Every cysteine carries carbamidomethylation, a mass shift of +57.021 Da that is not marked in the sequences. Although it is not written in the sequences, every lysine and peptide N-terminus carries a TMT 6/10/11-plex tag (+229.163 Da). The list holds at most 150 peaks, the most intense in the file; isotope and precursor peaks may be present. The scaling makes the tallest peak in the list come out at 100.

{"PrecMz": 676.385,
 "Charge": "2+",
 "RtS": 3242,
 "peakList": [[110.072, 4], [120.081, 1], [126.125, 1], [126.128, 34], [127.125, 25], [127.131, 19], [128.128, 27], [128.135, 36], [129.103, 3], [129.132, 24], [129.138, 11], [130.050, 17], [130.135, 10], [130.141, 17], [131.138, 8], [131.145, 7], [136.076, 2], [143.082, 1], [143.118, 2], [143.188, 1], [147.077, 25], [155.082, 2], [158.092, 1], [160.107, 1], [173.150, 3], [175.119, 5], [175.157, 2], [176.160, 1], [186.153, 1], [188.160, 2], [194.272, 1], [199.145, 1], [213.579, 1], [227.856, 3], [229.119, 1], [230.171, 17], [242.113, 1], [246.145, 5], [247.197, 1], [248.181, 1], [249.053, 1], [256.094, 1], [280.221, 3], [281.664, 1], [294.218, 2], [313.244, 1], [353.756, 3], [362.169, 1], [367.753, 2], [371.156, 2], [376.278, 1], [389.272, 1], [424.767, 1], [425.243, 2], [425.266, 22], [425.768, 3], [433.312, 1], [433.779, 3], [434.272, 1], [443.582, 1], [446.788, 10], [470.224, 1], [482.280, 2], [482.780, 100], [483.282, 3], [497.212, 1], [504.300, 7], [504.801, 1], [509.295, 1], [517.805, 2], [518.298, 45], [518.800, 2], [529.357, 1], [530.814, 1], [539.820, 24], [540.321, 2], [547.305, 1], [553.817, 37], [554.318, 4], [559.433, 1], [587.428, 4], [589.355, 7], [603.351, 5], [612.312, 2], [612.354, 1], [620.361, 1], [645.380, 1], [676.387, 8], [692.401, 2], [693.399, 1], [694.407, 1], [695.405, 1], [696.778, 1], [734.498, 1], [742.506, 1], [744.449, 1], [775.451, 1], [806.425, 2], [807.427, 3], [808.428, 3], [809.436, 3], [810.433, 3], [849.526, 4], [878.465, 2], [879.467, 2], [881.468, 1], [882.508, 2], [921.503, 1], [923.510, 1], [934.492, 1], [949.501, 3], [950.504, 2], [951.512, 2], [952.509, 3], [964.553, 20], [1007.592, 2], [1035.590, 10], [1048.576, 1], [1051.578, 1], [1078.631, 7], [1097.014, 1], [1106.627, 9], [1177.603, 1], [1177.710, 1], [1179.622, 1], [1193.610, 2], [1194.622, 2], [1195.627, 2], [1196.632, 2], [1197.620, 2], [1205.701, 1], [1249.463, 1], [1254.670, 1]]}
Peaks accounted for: 120.081 Imm-F | 126.125 reporter ion | 126.128 reporter ion | 127.125 reporter ion | 127.131 reporter ion | 128.128 reporter ion | 128.135 reporter ion | 129.132 reporter ion | 129.138 reporter ion | 130.135 reporter ion | 130.141 reporter ion | 131.138 reporter ion | 131.145 reporter ion | 143.082 int. AA | 147.077 y1+ | 229.119 y2-NH3+ | 230.171 whole tag | 246.145 y2+ | 482.780 b4++ | 483.282 b4++ 13C | 509.295 b5-H2O++ | 518.298 b5++ | 518.800 b5++ 13C | 553.817 b6++ | 554.318 b6++ 13C | 559.433 a1+ | 587.428 b1+ | 603.351 b7++ | 676.387 precursor++ | 734.498 b2+ | 849.526 b3+ | 964.553 b4+ | 1007.592 a5+ | 1035.590 b5+ | 1078.631 a6+ | 1106.627 b6+ | 1205.701 b7+
Leading candidate: KFDDAAVQ 99%
PTMs: only the fixed ones
Calculated mass: 1350.7549 Da
Matched intensity: 70%
Bonds covered: 7 of 7
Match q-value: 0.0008
From protein: Heat shock 70 kDa protein cognate 4 (Hsc70-4, P11147)
Location: 77-84
Organism: Drosophila melanogaster
Precursor neutral mass: 1350.755 Da
Residues the ladder does not order: none

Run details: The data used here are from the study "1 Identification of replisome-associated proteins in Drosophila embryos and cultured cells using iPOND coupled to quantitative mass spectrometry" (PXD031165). The sample was taken from Drosophila melanogaster. The peptides come from proteins digested with trypsin. Fragmented using HCD.